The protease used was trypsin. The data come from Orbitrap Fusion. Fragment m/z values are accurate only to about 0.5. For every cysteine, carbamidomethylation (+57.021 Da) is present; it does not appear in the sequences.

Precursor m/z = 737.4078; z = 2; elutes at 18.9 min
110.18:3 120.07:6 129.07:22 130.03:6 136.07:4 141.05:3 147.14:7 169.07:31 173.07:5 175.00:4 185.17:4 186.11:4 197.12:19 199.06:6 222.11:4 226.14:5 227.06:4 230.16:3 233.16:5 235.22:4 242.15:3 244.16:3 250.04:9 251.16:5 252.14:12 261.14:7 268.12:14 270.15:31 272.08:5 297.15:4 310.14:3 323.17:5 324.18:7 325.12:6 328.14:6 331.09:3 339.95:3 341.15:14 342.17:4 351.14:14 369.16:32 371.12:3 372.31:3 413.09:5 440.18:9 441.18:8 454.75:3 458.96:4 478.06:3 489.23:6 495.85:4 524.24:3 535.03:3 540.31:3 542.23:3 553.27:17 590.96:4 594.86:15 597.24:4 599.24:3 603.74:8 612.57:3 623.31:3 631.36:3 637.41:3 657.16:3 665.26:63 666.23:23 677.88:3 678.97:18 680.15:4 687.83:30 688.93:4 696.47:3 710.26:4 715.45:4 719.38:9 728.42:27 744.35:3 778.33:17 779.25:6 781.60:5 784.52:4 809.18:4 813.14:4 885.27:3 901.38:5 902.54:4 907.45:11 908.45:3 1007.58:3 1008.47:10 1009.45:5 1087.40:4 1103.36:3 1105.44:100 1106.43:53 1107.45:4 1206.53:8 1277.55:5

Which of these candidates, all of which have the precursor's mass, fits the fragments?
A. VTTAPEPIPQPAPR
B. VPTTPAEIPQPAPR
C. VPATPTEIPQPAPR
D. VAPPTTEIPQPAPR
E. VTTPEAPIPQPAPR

Answer: C

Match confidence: 99%
Fragment matches: 1105.44 y10, 665.26 y6, 1106.43 y10 isotope, 369.16 b4, 169.07 a2, 687.83 y13++, 728.42 precursor-H2O++, 666.23 y6 isotope, 197.12 b2, 678.97 y13-H2O++, 778.33 y7, 553.27 y10++, 594.86 y11-H2O++, 268.12 b3, 351.14 b4-H2O, 341.15 a4, 907.45 y8, 1008.47 y9, 440.18 y4, 250.04 b3-H2O, 603.74 y11++, 1206.53 y11, 779.25 y7 isotope, 1277.55 y12, 1009.45 y9 isotope, 272.08 y2, 175.00 y1, 908.45 y8 isotope